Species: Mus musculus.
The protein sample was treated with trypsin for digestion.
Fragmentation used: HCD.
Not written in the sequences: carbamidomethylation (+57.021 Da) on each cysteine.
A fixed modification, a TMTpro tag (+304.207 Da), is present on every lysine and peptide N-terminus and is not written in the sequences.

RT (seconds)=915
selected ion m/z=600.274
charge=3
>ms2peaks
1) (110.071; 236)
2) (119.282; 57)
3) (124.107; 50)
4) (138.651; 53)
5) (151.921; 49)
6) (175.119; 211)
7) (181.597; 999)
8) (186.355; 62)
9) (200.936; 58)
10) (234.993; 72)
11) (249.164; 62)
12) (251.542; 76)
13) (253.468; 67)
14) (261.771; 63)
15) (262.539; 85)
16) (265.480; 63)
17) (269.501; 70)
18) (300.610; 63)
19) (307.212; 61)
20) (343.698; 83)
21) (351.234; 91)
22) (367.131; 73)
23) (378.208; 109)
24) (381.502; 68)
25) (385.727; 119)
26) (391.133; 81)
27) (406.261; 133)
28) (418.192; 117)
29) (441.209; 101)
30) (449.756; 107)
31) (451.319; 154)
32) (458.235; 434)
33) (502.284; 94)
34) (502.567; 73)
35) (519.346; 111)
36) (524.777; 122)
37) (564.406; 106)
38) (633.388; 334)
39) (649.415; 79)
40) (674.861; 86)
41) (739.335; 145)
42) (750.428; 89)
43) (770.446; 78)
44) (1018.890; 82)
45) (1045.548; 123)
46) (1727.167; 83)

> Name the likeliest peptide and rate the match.
TINHQM[+15.9949]ES[+79.9663]PGER 99%

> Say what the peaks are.
458.235 y4; 633.388 b3; 110.071 imm(H); 175.119 y1; 406.261 b1; 1045.548 b6; 385.727 b4^2+; 519.346 b2; 449.756 b5^2+; 441.209 y4-NH3; 770.446 b4

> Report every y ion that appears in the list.
y1 and y4.

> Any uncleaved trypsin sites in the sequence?
Missed cleavages: none.

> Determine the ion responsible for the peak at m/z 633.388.
The ion b3 accounts for m/z 633.388: the first 3 residues (TIN), charge 1+.